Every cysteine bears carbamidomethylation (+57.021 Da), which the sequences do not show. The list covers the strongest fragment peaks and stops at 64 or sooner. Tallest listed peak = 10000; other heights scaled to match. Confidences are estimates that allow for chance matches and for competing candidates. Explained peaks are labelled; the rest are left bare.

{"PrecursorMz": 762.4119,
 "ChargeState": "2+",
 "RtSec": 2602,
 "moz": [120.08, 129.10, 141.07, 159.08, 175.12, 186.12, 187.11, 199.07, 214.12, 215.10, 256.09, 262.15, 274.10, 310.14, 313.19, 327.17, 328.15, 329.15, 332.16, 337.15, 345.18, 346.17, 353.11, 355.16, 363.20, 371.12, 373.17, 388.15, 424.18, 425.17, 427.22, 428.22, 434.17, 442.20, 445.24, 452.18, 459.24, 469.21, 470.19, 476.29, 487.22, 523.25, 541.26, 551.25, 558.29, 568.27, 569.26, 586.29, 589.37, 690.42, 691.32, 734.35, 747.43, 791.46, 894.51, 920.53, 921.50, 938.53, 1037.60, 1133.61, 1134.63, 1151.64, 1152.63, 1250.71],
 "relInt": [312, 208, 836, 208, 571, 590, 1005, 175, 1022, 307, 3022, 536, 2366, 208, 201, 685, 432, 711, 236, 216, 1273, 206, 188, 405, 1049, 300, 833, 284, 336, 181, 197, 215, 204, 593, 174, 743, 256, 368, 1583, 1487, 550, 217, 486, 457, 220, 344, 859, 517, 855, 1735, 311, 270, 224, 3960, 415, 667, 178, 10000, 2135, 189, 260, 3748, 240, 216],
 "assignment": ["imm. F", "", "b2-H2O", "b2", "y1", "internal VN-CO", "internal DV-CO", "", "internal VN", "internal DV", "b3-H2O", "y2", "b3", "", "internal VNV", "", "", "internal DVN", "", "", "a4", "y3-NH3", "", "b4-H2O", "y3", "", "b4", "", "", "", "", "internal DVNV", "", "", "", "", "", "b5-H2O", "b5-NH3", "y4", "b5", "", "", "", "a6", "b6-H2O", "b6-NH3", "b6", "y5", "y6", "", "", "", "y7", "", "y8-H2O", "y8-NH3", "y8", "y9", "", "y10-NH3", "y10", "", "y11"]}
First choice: GTDVNVFTTILTSR
Confidence in the match: secure
PTMs: none; Precursor mass error: +6.6 ppm; Matched intensity: 84%; Bond coverage: 12 of 13; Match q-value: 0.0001; Species: Mus musculus; Precursor neutral mass: 1522.809 Da

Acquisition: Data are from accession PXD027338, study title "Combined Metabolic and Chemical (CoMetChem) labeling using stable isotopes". Species of origin: Mus musculus. Enzymatic digestion was performed using trypsin. Fragmentation by HCD.